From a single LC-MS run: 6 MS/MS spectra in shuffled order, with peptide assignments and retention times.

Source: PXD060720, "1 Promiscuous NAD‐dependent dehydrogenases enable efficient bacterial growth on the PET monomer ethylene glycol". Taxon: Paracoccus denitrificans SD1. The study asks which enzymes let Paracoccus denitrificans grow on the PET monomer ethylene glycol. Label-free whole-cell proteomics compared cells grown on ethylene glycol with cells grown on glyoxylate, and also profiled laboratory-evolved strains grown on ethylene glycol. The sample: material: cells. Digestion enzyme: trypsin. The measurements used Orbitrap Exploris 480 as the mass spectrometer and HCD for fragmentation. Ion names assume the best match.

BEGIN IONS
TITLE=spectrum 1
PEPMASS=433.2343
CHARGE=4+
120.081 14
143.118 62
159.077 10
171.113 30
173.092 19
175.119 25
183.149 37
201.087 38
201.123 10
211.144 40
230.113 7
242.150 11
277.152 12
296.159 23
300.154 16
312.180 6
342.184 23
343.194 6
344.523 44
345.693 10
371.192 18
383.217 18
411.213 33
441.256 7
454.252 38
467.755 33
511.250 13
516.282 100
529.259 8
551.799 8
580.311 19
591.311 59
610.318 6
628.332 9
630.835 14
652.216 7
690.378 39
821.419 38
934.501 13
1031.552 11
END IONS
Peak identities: 175.119 is y1, 312.180 is y2, 383.217 is y3, 454.252 is y4, 591.311 is y5, 296.159 is y5++, 690.378 is y6, 345.693 is y6++, 821.419 is y7, 411.213 is y7++, 934.501 is y8, 467.755 is y8++, 1031.552 is y9, 516.282 is y9++, 344.523 is y9+++, 551.799 is y10++, 580.311 is y11++, 630.835 is y12++, 171.113 is b2, 242.150 is b3, 371.192 is b4, 628.332 is b7, 610.318 is b7-H2O, 143.118 is a2, 159.077 is int TG, 173.092 is int AE-CO, 183.149 is int PL-CO, 201.087 is int AE, 201.123 is int VT, 211.144 is int PL, 230.113 is int TGA, 300.154 is int VAE, 342.184 is int PLM, 441.256 is int PLMV
Call: AVAEVTGAPLMVHAAHR - almost certain
Retention time: 41.3 min

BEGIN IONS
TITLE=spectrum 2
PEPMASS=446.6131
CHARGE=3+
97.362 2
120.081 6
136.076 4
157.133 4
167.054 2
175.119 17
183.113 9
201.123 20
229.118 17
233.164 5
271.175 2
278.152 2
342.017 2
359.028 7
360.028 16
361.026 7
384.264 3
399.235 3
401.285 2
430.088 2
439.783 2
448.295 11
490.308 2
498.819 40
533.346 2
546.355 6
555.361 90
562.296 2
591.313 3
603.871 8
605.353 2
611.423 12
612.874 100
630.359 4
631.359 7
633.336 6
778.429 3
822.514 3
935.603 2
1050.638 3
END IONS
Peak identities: 175.119 is y1, 401.285 is y3, 611.423 is y5, 384.264 is y6++, 448.295 is y7++, 498.819 is y8++, 555.361 is y9++, 612.874 is y10++, 229.118 is b2, 1050.638 is b9, 271.175 is y2-NH3, 439.783 is y7-NH3++, 490.308 is y8-NH3++, 546.355 is y9-H2O++, 603.871 is y10-H2O++, 201.123 is a2
Call: LDLTQRPILLR - almost certain
Retention time: 61.6 min

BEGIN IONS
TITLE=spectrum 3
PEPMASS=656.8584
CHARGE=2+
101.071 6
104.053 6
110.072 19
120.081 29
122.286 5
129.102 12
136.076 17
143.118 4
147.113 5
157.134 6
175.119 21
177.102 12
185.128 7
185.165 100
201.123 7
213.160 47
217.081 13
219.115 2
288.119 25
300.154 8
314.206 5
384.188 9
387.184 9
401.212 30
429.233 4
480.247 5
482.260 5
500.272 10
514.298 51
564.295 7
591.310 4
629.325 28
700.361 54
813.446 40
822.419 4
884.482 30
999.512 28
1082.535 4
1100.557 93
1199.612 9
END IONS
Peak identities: 175.119 is y1, 401.212 is y3, 514.298 is y4, 629.325 is y5, 700.361 is y6, 813.446 is y7, 884.482 is y8, 999.512 is y9, 1100.557 is y10, 213.160 is b2, 314.206 is b3, 429.233 is b4, 500.272 is b5, 384.188 is y3-NH3, 591.310 is y11-H2O++, 482.260 is b5-H2O, 185.165 is a2, 157.134 is int AL-CO, 185.128 is int AL, 201.123 is int VT, 217.081 is int TD, 288.119 is int TDA, 300.154 is int DAL, 387.184 is int VTDA
Call: IVTDALADLPER - almost certain
Retention time: 58.4 min

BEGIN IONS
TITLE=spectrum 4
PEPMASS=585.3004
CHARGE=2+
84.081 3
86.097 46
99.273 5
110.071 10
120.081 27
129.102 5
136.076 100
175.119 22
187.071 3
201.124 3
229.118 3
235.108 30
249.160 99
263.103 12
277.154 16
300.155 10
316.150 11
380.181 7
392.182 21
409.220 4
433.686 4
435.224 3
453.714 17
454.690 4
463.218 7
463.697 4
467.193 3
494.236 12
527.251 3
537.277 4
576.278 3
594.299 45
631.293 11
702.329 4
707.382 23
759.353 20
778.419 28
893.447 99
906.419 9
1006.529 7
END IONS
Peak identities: 175.119 is y1, 409.220 is y3, 537.277 is y4, 594.299 is y5, 707.382 is y6, 778.419 is y7, 893.447 is y8, 1006.529 is y9, 277.154 is b2, 392.182 is b3, 463.218 is b4, 249.160 is a2, 435.224 is a4, 187.071 is int DA, 201.124 is int ID-CO, 229.118 is int ID, 235.108 is int SF, 300.155 is int IDA, 86.097 is immonium L/I, 120.081 is immonium F, 136.076 is immonium Y
Call: YIDALGQSFR - almost certain
Retention time: 52.4 min

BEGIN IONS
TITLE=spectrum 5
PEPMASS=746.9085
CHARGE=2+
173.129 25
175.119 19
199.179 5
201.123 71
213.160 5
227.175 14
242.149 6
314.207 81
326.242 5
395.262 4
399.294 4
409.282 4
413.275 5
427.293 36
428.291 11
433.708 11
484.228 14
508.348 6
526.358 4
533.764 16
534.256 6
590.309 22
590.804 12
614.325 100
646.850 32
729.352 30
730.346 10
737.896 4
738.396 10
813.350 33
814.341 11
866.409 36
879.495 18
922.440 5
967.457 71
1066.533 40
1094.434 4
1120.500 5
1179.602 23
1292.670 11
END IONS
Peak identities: 175.119 is y1, 614.325 is y6, 729.352 is y7, 866.409 is y8, 433.708 is y8++, 967.457 is y9, 484.228 is y9++, 1066.533 is y10, 533.764 is y10++, 1179.602 is y11, 590.309 is y11++, 646.850 is y12++, 201.123 is b2, 314.207 is b3, 427.293 is b4, 526.358 is b5, 879.495 is b8, 409.282 is b4-H2O, 508.348 is b5-H2O, 173.129 is a2, 399.294 is a4, 737.896 is prec-H2O++, 738.396 is prec-NH3++, 199.179 is int LL-CO, 213.160 is int VL, 227.175 is int LL, 326.242 is int VLL
Call: TVLLVTHDPAEAAR - almost certain
Retention time: 39.2 min

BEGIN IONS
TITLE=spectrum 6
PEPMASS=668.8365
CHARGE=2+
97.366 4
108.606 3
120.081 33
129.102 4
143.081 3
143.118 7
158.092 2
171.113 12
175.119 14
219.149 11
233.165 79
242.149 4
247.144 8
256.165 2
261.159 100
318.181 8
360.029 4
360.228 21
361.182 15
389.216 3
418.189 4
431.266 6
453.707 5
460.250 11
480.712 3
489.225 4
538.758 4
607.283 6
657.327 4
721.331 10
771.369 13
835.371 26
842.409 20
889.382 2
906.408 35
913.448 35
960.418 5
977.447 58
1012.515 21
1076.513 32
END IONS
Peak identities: 175.119 is y1, 361.182 is y3, 460.250 is y4, 607.283 is y5, 721.331 is y6, 835.371 is y7, 418.189 is y7++, 906.408 is y8, 453.707 is y8++, 977.447 is y9, 489.225 is y9++, 1076.513 is y10, 538.758 is y10++, 261.159 is b2, 360.228 is b3, 431.266 is b4, 158.092 is y1-NH3, 657.327 is y6-CH4SO, 771.369 is y7-CH4SO, 842.409 is y8-CH4SO, 889.382 is y8-NH3, 913.448 is y9-CH4SO, 960.418 is y9-NH3, 480.712 is y9-NH3++, 1012.515 is y10-CH4SO, 233.165 is a2, 143.081 is int AA, 143.118 is int VA-CO, 171.113 is int VA, 219.149 is int FV-CO, 242.149 is int VAA, 247.144 is int FV, 318.181 is int FVA, 389.216 is int FVAA, 120.081 is immonium F
Call: LFVAANNM[Oxidation]VGER - almost certain
Retention time: 35.3 min